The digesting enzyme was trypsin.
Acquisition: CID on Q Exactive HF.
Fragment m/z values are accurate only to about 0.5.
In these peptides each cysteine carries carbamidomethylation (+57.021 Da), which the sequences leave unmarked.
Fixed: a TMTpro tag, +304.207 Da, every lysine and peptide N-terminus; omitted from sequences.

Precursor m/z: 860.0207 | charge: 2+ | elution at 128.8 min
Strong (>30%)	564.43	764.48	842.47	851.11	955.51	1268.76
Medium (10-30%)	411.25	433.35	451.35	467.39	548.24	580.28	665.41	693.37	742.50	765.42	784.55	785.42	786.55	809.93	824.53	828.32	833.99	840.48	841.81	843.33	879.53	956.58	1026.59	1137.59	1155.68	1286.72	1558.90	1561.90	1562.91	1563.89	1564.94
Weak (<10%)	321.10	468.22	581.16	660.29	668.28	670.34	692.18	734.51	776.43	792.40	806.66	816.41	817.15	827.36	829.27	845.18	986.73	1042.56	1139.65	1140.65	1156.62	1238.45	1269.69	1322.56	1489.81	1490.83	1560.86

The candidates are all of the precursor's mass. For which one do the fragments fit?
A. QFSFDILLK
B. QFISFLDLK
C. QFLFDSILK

Chosen: C (QFLFDSILK). Matched ions (b and y): 9 for A, 11 for B and 15 for C.

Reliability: almost certain, 99%
Assigned peaks:
b1 or y1-18: 433.35
y1: 451.35
y2: 564.43
b2: 580.28
b2 M+1: 581.16
a3: 665.41
b3: 693.37
y4: 764.48
y4 M+1: 765.42
b4: 840.48
prec-18(2+): 851.11
y5: 879.53
b5: 955.51
b5 M+1: 956.58
y6: 1026.59
b6: 1042.56
b7-18: 1137.59
y7: 1139.65
b7: 1155.68
b7 M+1: 1156.62
b8: 1268.76
y8: 1286.72